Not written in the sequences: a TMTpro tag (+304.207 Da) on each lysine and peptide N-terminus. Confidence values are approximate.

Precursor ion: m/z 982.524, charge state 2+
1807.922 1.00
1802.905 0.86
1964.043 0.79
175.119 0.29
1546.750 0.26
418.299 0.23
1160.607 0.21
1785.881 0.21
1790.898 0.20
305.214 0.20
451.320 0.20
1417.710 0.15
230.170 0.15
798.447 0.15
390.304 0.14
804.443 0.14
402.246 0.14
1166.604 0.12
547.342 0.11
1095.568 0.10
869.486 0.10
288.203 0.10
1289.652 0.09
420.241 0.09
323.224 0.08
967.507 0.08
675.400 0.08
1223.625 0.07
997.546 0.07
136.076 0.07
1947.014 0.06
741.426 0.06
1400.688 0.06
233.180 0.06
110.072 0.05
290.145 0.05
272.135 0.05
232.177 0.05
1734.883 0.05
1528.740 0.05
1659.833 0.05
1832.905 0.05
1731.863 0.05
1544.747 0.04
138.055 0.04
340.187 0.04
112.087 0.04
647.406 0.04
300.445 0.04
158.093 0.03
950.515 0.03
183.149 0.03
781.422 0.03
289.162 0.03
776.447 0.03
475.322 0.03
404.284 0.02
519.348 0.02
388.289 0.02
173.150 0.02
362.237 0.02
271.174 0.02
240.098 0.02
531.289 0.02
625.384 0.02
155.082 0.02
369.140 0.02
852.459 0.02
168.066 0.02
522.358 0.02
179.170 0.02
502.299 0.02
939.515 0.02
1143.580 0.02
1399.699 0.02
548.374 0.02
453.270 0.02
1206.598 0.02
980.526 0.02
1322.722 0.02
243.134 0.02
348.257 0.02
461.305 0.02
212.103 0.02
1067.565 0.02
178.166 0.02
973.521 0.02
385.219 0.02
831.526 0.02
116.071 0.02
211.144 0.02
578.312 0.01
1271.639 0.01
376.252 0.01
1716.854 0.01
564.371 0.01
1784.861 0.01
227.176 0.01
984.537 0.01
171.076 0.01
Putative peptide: IEQEYQAGPLELNR
Confidence: 99%
PTMs: only the fixed ones | Elemental formula: C80[13C]7H139N21[15N]2O28 | Calculated mass: 1963.0335 Da | Intensity explained: 51% | Source protein: Epididymis-specific alpha-mannosidase (MAN2B2, Q9Y2E5) | Protein's organism: Homo sapiens | Order not fixed by the main ion series: P9-L10
Peak labels: 175.12 [y1+], 289.16 [y2+], 402.25 [y3+], 531.29 [y4+], 741.43 [y6+], 798.45 [y7+], 869.49 [y8+], 997.55 [y9+], 1160.61 [y10+], 1289.65 [y11+], 1417.71 [y12+], 1546.75 [y13+], 418.30 [b1+], 547.34 [b2+], 675.40 [b3+], 804.44 [b4+], 967.51 [b5+], 1095.57 [b6+], 1166.60 [b7+], 1223.63 [b8+], 158.09 [y1-NH3+], 272.14 [y2-NH3+], 385.22 [y3-NH3+], 781.42 [y7-NH3+], 852.46 [y8-NH3+], 980.53 [y9-NH3+], 1143.58 [y10-NH3+], 1271.64 [y11-H2O+], 1399.70 [y12-H2O+], 1400.69 [y12-NH3+], 1528.74 [y13-H2O+], 1206.60 [b8-NH3+], 390.30 [a1+], 519.35 [a2+], 647.41 [a3+], 776.45 [a4+], 939.52 [a5+], 1067.57 [a6+], 973.52 [precursor-H2O++], 1964.04 [precursor+], 340.19 [internal PLE], 453.27 [internal PLEL], 112.09 [Imm-R-NH3], 136.08 [Imm-Y], 305.21 [intact tag]

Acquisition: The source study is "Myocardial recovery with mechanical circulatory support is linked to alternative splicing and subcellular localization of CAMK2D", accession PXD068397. Taxon: Homo sapiens. The digesting enzyme was trypsin. The instrument used was Q Exactive HF-X. Fragment peaks have been charge-reduced to 1+ wherever their charge could be determined.